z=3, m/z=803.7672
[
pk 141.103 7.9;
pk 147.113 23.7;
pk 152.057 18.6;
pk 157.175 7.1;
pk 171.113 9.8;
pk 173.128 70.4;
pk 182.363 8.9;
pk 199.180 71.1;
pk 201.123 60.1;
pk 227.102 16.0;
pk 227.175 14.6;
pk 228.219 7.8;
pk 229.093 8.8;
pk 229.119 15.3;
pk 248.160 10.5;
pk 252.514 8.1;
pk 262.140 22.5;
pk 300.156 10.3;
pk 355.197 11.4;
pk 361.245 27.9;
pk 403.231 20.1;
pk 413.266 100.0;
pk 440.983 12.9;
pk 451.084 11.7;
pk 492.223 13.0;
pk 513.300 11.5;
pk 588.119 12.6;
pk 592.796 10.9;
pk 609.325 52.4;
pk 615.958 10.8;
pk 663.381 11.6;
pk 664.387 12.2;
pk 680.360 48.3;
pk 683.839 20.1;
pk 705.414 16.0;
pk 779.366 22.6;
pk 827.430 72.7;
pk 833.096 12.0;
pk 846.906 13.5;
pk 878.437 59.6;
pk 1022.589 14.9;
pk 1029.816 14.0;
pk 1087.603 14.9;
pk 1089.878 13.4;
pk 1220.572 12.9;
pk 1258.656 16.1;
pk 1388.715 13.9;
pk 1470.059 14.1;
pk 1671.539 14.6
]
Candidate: IITGGAPELAVEGNGPVESSAVLTK (90%)
Formula: C105H177N27O37 | Monoisotopic mass: 2408.2799 Da | Precursor error: -0.0 ppm | Bonds covered: 9 of 24 | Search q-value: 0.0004 | Observed mass: 2408.280 Da | Stretches of unproven order: T3-A6, P7-V11, G13-N14, G15-E18, S19-V22
Peak identities:
ion	m/z
y1+	147.113
a2+	199.180
b2+	227.175
int(GNG)	229.093
y2+	248.160
int(AVE)	300.156
y3+	361.245
b6+	513.300
y7+	705.414
y17-NH3++	827.430
b11+	1022.589
y11+	1087.603
y13+	1258.656

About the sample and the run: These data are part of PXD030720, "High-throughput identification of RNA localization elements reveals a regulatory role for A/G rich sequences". Organism of origin: Mus musculus. Sample details: material: RNA pull-down eluate from differentiated neuronal cell lysate; extract: desthiobiotinylated RNA affinity purification. The protease here was trypsin. MS used: Q Exactive HF. Multiply charged fragments may be listed at their singly charged m/z, since the data were charge-deconvoluted.